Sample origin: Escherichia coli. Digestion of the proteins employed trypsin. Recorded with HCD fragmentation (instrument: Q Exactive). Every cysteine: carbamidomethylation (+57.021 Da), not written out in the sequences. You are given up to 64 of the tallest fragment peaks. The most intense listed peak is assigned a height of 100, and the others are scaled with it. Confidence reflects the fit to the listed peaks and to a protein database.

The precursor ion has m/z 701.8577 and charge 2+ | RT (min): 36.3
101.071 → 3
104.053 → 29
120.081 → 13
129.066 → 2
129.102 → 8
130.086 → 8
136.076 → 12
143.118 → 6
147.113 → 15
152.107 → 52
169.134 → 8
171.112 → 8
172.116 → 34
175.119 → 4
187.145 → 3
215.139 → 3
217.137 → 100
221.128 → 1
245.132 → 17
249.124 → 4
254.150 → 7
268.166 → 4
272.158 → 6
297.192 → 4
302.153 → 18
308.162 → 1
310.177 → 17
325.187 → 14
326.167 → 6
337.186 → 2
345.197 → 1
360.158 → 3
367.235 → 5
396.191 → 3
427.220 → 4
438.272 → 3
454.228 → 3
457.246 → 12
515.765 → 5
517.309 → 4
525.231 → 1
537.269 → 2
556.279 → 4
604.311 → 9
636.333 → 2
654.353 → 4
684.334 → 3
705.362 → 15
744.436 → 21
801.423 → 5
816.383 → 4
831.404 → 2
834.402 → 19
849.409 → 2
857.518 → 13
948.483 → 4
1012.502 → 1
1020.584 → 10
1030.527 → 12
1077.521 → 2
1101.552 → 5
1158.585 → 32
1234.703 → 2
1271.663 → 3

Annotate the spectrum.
[(147.11, "y1 +K"), (310.18, "y2 +Y"), (457.25, "y3 +F"), (604.31, "y4 +F"), (705.36, "y5 +T"), (834.40, "y6 +E"), (1030.53, "y7 +K[Crotonyl]"), (515.77, "y7^2+"), (1101.55, "y8 +A"), (1158.59, "y9 +G"), (1271.66, "y10 +L"), (636.33, "y10^2+"), (245.13, "b2 +ML"), (302.15, "b3 +G"), (129.10, "y1-H2O"), (130.09, "y1-NH3"), (816.38, "y6-H2O"), (1012.50, "y7-H2O"), (217.14, "a2"), (101.07, "int(GA-CO)"), (129.07, "int(GA)"), (143.12, "int(LG-CO)"), (171.11, "int(LG)"), (221.13, "int(TF-CO)"), (249.12, "int(TF)"), (268.17, "int(AK[Crotonyl])"), (325.19, "int(GAK[Crotonyl])"), (396.19, "int(TFF)"), (427.22, "int(K[Crotonyl]ET)"), (438.27, "int(LGAK[Crotonyl])"), (454.23, "int(GAK[Crotonyl]E)"), (525.23, "int(ETFF)"), (104.05, "imm M"), (120.08, "imm F"), (136.08, "imm Y")]

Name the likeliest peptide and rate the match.
MLGAK[Crotonyl]ETFFYK (confidence 90%)